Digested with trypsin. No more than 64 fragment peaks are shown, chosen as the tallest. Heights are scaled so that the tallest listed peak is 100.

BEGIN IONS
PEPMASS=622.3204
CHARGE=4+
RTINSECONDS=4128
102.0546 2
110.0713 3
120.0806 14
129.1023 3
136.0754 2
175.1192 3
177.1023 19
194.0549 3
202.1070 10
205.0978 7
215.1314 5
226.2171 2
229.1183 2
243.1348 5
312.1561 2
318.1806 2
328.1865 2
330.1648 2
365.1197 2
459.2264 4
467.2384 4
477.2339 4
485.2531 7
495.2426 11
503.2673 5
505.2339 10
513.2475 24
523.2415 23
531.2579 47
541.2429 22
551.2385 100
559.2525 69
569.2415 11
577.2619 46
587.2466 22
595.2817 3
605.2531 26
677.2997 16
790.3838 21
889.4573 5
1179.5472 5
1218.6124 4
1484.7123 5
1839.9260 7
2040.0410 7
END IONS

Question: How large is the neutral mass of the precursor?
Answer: It is 2485.252 Da, since (m/z − 1.00728) × 4 gives that value.

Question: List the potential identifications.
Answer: GFLESILELHETDLVLSYHDR - high, 99%

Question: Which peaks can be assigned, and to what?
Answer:
175.1192	y1+
677.2997	y5+
790.3838	y6+
1218.6124	y10+
1839.9260	y15+
2040.0410	y17+
205.0978	b2+
318.1806	b3+
177.1023	a2+
102.0546	imm. E
110.0713	imm. H
120.0806	imm. F
136.0754	imm. Y

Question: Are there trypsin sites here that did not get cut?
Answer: Zero.